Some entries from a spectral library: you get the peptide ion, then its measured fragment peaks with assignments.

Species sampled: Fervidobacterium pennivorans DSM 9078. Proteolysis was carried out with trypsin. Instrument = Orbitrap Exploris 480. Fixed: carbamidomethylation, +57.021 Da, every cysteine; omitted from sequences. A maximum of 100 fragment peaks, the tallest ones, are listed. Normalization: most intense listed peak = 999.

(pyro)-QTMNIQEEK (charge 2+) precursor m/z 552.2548
m/z: 120.081 i: 329
m/z: 129.066 i: 59
m/z: 129.102 i: 839 annotation: y1-H2O
m/z: 130.086 i: 248 annotation: y1-NH3
m/z: 136.076 i: 999
m/z: 140.070 i: 85
m/z: 141.102 i: 49
m/z: 143.118 i: 272
m/z: 147.113 i: 465 annotation: y1
m/z: 157.096 i: 56
m/z: 159.076 i: 45
m/z: 159.092 i: 43
m/z: 169.097 i: 75
m/z: 169.133 i: 164
m/z: 171.113 i: 235
m/z: 175.119 i: 162
m/z: 181.096 i: 67
m/z: 183.113 i: 48
m/z: 183.149 i: 44
m/z: 184.108 i: 46
m/z: 185.092 i: 92 annotation: a2
m/z: 185.165 i: 122
m/z: 187.144 i: 47
m/z: 197.128 i: 99
m/z: 200.139 i: 78
m/z: 207.113 i: 335
m/z: 209.141 i: 54
m/z: 212.102 i: 50
m/z: 213.086 i: 73 annotation: b2
m/z: 213.159 i: 46
m/z: 215.139 i: 79
m/z: 226.553 i: 99
m/z: 231.112 i: 92
m/z: 235.108 i: 267
m/z: 237.137 i: 56
m/z: 240.133 i: 116
m/z: 241.082 i: 49
m/z: 246.091 i: 145
m/z: 246.181 i: 113
m/z: 249.159 i: 44
m/z: 250.119 i: 95
m/z: 258.144 i: 172 annotation: y2-H2O
m/z: 276.163 i: 228
m/z: 285.131 i: 46
m/z: 300.100 i: 66
m/z: 304.163 i: 53
m/z: 314.153 i: 44
m/z: 326.116 i: 92 annotation: b3-H2O
m/z: 344.125 i: 68 annotation: b3
m/z: 361.207 i: 52
m/z: 387.192 i: 164
m/z: 400.716 i: 132
m/z: 405.198 i: 95 annotation: y3
m/z: 409.744 i: 86
m/z: 413.148 i: 134
m/z: 417.257 i: 75
m/z: 430.174 i: 46 annotation: a4
m/z: 436.231 i: 126
m/z: 445.257 i: 45
m/z: 458.171 i: 100 annotation: b4
m/z: 473.271 i: 44
m/z: 497.225 i: 75
m/z: 498.219 i: 54
m/z: 507.268 i: 44
m/z: 515.244 i: 127 annotation: y4-H2O
m/z: 516.227 i: 188 annotation: y4-NH3
m/z: 525.194 i: 74
m/z: 526.223 i: 72
m/z: 533.256 i: 202 annotation: y4
m/z: 543.224 i: 65
m/z: 547.294 i: 65
m/z: 556.383 i: 49
m/z: 564.325 i: 326
m/z: 571.253 i: 96 annotation: b5
m/z: 576.293 i: 51
m/z: 599.295 i: 70
m/z: 604.305 i: 265
m/z: 646.340 i: 163 annotation: y5
m/z: 656.326 i: 48
m/z: 691.317 i: 55
m/z: 703.370 i: 247
m/z: 727.387 i: 191
m/z: 743.355 i: 97 annotation: y6-NH3
m/z: 754.483 i: 64
m/z: 760.383 i: 208 annotation: y6
m/z: 795.338 i: 124
m/z: 800.425 i: 336
m/z: 806.346 i: 81
m/z: 813.349 i: 102
m/z: 816.452 i: 78
m/z: 817.467 i: 97
m/z: 818.479 i: 142
m/z: 844.338 i: 60
m/z: 871.467 i: 92
m/z: 873.471 i: 101
m/z: 874.460 i: 57
m/z: 889.530 i: 73
m/z: 905.444 i: 81
m/z: 935.387 i: 77
m/z: 1011.539 i: 57
Estimated probability: 0.99

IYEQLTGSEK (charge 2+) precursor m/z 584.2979
m/z: 120.080 i: 62
m/z: 129.102 i: 261 annotation: y1-H2O
m/z: 130.086 i: 43 annotation: y1-NH3
m/z: 133.042 i: 61
m/z: 136.076 i: 983 annotation: immonium Y
m/z: 136.089 i: 54
m/z: 147.076 i: 33
m/z: 147.112 i: 74 annotation: y1
m/z: 157.108 i: 51
m/z: 157.133 i: 35
m/z: 158.092 i: 105
m/z: 169.134 i: 28
m/z: 171.113 i: 29
m/z: 175.119 i: 999
m/z: 175.138 i: 52
m/z: 179.048 i: 136
m/z: 185.128 i: 81
m/z: 187.071 i: 27
m/z: 187.144 i: 826
m/z: 197.126 i: 30
m/z: 199.109 i: 58
m/z: 202.082 i: 33
m/z: 212.102 i: 25
m/z: 215.138 i: 193
m/z: 226.155 i: 38
m/z: 226.552 i: 387
m/z: 227.102 i: 174
m/z: 229.156 i: 24
m/z: 240.099 i: 47
m/z: 240.132 i: 26
m/z: 244.130 i: 55
m/z: 249.160 i: 699 annotation: a2
m/z: 255.143 i: 33
m/z: 258.109 i: 53
m/z: 258.144 i: 47 annotation: y2-H2O
m/z: 265.118 i: 75
m/z: 271.176 i: 60
m/z: 272.163 i: 39 annotation: int LTG
m/z: 276.099 i: 36
m/z: 277.154 i: 216 annotation: b2
m/z: 288.202 i: 147
m/z: 293.113 i: 81
m/z: 294.180 i: 29
m/z: 298.140 i: 463
m/z: 325.187 i: 34
m/z: 338.129 i: 26
m/z: 338.180 i: 35
m/z: 341.182 i: 30
m/z: 342.214 i: 163
m/z: 359.240 i: 748
m/z: 363.186 i: 85 annotation: y3
m/z: 383.231 i: 150
m/z: 384.188 i: 321
m/z: 401.215 i: 71
m/z: 402.197 i: 44 annotation: y4-H2O
m/z: 406.197 i: 52 annotation: b3
m/z: 411.223 i: 211
m/z: 420.207 i: 230 annotation: y4
m/z: 421.167 i: 52
m/z: 428.248 i: 59
m/z: 454.225 i: 33
m/z: 521.255 i: 314 annotation: y5
m/z: 525.305 i: 69
m/z: 528.253 i: 33
m/z: 531.257 i: 64
m/z: 534.257 i: 29 annotation: b4
m/z: 549.311 i: 50
m/z: 550.297 i: 52
m/z: 551.283 i: 42
m/z: 567.332 i: 234
m/z: 568.307 i: 531
m/z: 580.280 i: 29
m/z: 596.250 i: 26
m/z: 616.307 i: 40
m/z: 634.341 i: 248 annotation: y6
m/z: 635.334 i: 44
m/z: 638.321 i: 71
m/z: 701.354 i: 67
m/z: 744.396 i: 100 annotation: y7-H2O
m/z: 745.367 i: 152 annotation: y7-NH3
m/z: 752.413 i: 40
m/z: 753.419 i: 196
m/z: 762.402 i: 190 annotation: y7
m/z: 763.395 i: 77
m/z: 765.357 i: 52
m/z: 808.933 i: 69
m/z: 817.943 i: 175
m/z: 827.429 i: 31
m/z: 830.391 i: 33
m/z: 856.411 i: 36
m/z: 866.495 i: 29
m/z: 873.427 i: 166 annotation: y8-H2O
m/z: 887.420 i: 281
m/z: 891.441 i: 591 annotation: y8
m/z: 891.668 i: 34
m/z: 951.414 i: 206
m/z: 1018.459 i: 41
m/z: 1037.494 i: 32
m/z: 1054.506 i: 379 annotation: y9
Estimated probability: 0.99

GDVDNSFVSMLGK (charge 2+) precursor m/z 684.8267
m/z: 120.081 i: 846 annotation: immonium F
m/z: 125.071 i: 175
m/z: 129.102 i: 635 annotation: y1-H2O
m/z: 130.065 i: 96
m/z: 130.086 i: 150 annotation: y1-NH3
m/z: 132.080 i: 89
m/z: 136.075 i: 506
m/z: 144.244 i: 81
m/z: 147.112 i: 258 annotation: y1
m/z: 154.278 i: 77
m/z: 155.081 i: 85
m/z: 159.092 i: 197
m/z: 169.133 i: 178
m/z: 173.055 i: 133 annotation: b2
m/z: 175.120 i: 175
m/z: 183.149 i: 190
m/z: 185.129 i: 140
m/z: 185.163 i: 103
m/z: 186.125 i: 92 annotation: y2-H2O
m/z: 187.107 i: 212 annotation: y2-NH3
m/z: 199.181 i: 429
m/z: 201.123 i: 136
m/z: 204.135 i: 470 annotation: y2
m/z: 211.144 i: 108
m/z: 215.103 i: 143
m/z: 217.137 i: 122
m/z: 225.044 i: 100
m/z: 226.082 i: 103
m/z: 226.535 i: 856
m/z: 226.567 i: 999
m/z: 227.176 i: 130
m/z: 228.134 i: 123
m/z: 244.091 i: 124
m/z: 247.106 i: 112
m/z: 259.092 i: 87
m/z: 262.119 i: 144
m/z: 271.106 i: 90
m/z: 272.124 i: 181 annotation: b3
m/z: 275.209 i: 89
m/z: 317.217 i: 311 annotation: y3
m/z: 343.157 i: 97
m/z: 404.229 i: 116
m/z: 407.156 i: 94
m/z: 508.264 i: 104
m/z: 531.275 i: 144
m/z: 534.256 i: 99
m/z: 535.288 i: 229 annotation: y5
m/z: 551.301 i: 124
m/z: 634.355 i: 265 annotation: y6
m/z: 643.279 i: 84
m/z: 762.363 i: 96
m/z: 774.355 i: 106
m/z: 781.425 i: 151 annotation: y7
m/z: 821.417 i: 106
m/z: 868.459 i: 195 annotation: y8
m/z: 982.505 i: 202 annotation: y9
m/z: 1097.521 i: 280 annotation: y10
m/z: 1133.610 i: 177
m/z: 1134.630 i: 142
Estimated probability: 0.99

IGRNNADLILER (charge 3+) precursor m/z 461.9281
m/z: 120.081 i: 400
m/z: 127.086 i: 121
m/z: 129.066 i: 53
m/z: 129.102 i: 766
m/z: 130.086 i: 251
m/z: 136.076 i: 289
m/z: 138.054 i: 49
m/z: 146.060 i: 86
m/z: 147.113 i: 425
m/z: 155.081 i: 128
m/z: 158.093 i: 72 annotation: y1-NH3
m/z: 169.061 i: 142
m/z: 171.113 i: 60 annotation: b2
m/z: 173.128 i: 66
m/z: 174.055 i: 115
m/z: 175.119 i: 665 annotation: y1
m/z: 183.114 i: 93
m/z: 183.149 i: 159
m/z: 187.071 i: 59
m/z: 197.129 i: 56
m/z: 199.107 i: 47
m/z: 199.180 i: 139
m/z: 201.123 i: 210
m/z: 203.065 i: 46
m/z: 211.145 i: 48
m/z: 214.118 i: 181
m/z: 215.140 i: 69
m/z: 226.540 i: 187
m/z: 226.572 i: 79
m/z: 227.101 i: 49
m/z: 227.176 i: 64
m/z: 229.119 i: 64
m/z: 231.113 i: 279
m/z: 233.166 i: 53
m/z: 234.143 i: 59
m/z: 237.124 i: 47
m/z: 243.134 i: 150
m/z: 249.123 i: 115
m/z: 251.151 i: 57
m/z: 255.642 i: 51
m/z: 259.107 i: 66
m/z: 260.196 i: 160
m/z: 269.124 i: 47
m/z: 278.153 i: 125 annotation: b5 2+
m/z: 287.137 i: 86 annotation: y2-NH3
m/z: 291.160 i: 254
m/z: 295.129 i: 49
m/z: 298.188 i: 169
m/z: 299.674 i: 255
m/z: 302.119 i: 46
m/z: 304.161 i: 174 annotation: y2
m/z: 354.727 i: 58
m/z: 359.264 i: 56
m/z: 362.198 i: 58
m/z: 371.183 i: 220 annotation: b7 2+
m/z: 375.233 i: 47
m/z: 382.212 i: 50
m/z: 391.871 i: 53
m/z: 396.213 i: 50
m/z: 400.225 i: 103
m/z: 405.222 i: 70 annotation: y10 3+
m/z: 417.245 i: 999 annotation: y3
m/z: 434.241 i: 46
m/z: 458.308 i: 204
m/z: 474.255 i: 124
m/z: 485.262 i: 63
m/z: 513.248 i: 101
m/z: 517.333 i: 159
m/z: 518.325 i: 47
m/z: 520.279 i: 48 annotation: y9-H2O 2+
m/z: 530.333 i: 676 annotation: y4
m/z: 538.780 i: 132
m/z: 546.326 i: 46
m/z: 551.290 i: 52
m/z: 555.300 i: 170 annotation: b5
m/z: 557.297 i: 69
m/z: 587.313 i: 71
m/z: 587.805 i: 86
m/z: 595.368 i: 211
m/z: 608.314 i: 403
m/z: 627.332 i: 57 annotation: y11-NH3 2+
m/z: 628.266 i: 251
m/z: 629.277 i: 55
m/z: 635.846 i: 273 annotation: y11 2+
m/z: 643.417 i: 332 annotation: y5
m/z: 644.436 i: 107
m/z: 646.378 i: 131
m/z: 647.368 i: 100
m/z: 657.339 i: 96
m/z: 659.373 i: 97
m/z: 660.375 i: 206
m/z: 708.453 i: 78
m/z: 724.342 i: 169 annotation: b7-NH3
m/z: 740.368 i: 48
m/z: 741.363 i: 921 annotation: b7
m/z: 758.438 i: 325 annotation: y6
m/z: 770.426 i: 46
m/z: 837.431 i: 61
m/z: 854.446 i: 288 annotation: b8
m/z: 976.498 i: 75
Estimated probability: 0.99